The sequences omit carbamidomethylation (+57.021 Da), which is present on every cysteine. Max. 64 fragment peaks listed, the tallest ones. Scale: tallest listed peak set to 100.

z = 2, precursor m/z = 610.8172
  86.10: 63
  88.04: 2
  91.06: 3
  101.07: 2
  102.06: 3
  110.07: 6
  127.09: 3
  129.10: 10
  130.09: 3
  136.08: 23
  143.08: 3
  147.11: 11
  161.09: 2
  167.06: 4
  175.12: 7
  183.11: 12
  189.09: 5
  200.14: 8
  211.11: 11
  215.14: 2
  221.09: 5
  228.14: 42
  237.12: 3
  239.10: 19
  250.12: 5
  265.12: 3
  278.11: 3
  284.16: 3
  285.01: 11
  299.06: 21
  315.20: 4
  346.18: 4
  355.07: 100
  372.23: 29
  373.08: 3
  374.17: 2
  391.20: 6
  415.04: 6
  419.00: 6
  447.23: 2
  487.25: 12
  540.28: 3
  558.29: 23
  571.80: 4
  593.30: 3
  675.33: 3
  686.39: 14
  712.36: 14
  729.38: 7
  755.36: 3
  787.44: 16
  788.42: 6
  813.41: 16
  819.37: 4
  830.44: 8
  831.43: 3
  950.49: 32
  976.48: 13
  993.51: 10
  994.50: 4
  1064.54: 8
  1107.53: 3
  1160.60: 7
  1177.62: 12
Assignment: LNYTK[+43.0058]ADGPAK
How sure: 90%
Runners-up: none found
Mods: carbamylation on K5 | Molecular formula: C53H85N15O18 | Theoretical neutral mass: 1219.6197 Da | Neutral mass: 1219.620 Da
Fragment assignments:
  86.10: 63 L/I immonium
  88.04: 2 D immonium
  91.06: 3 ?
  101.07: 2 ?
  102.06: 3 ?
  110.07: 6 ?
  127.09: 3 ?
  129.10: 10 y1-H2O
  130.09: 3 y1-NH3
  136.08: 23 Y immonium
  143.08: 3 ?
  147.11: 11 y1
  161.09: 2 ?
  167.06: 4 ?
  175.12: 7 ?
  183.11: 12 ?
  189.09: 5 ?
  200.14: 8 a2
  211.11: 11 b2-NH3
  215.14: 2 ?
  221.09: 5 ?
  228.14: 42 b2
  237.12: 3 internal-YT-CO
  239.10: 19 ?
  250.12: 5 internal-NY-CO
  265.12: 3 internal-YT
  278.11: 3 internal-NY
  284.16: 3 ?
  285.01: 11 ?
  299.06: 21 ?
  315.20: 4 y3
  346.18: 4 ?
  355.07: 100 ?
  372.23: 29 y4
  373.08: 3 ?
  374.17: 2 b3-NH3
  391.20: 6 b3
  415.04: 6 ?
  419.00: 6 ?
  447.23: 2 ?
  487.25: 12 y5
  540.28: 3 y6-H2O
  558.29: 23 y6
  571.80: 4 ?
  593.30: 3 ?
  675.33: 3 ?
  686.39: 14 ?
  712.36: 14 y7-NH3
  729.38: 7 y7
  755.36: 3 ?
  787.44: 16 ?
  788.42: 6 ?
  813.41: 16 y8-NH3
  819.37: 4 ?
  830.44: 8 y8
  831.43: 3 ?
  950.49: 32 ?
  976.48: 13 y9-NH3
  993.51: 10 y9
  994.50: 4 ?
  1064.54: 8 ?
  1107.53: 3 y10
  1160.60: 7 ?
  1177.62: 12 ?

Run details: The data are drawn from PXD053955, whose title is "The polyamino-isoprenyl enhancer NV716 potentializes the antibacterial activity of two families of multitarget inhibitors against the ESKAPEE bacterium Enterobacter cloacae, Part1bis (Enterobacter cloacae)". Sampled organism(s): Enterobacter cloacae. Sample conditions: strain: ATCC 23355; material: cell lysate; extract: streptavidin enrichment of click-labelled proteins. The protein sample was treated with trypsin for digestion. MS/MS acquired on Q Exactive Plus. Where isotope peaks gave a fragment's charge, it was converted to its singly charged m/z.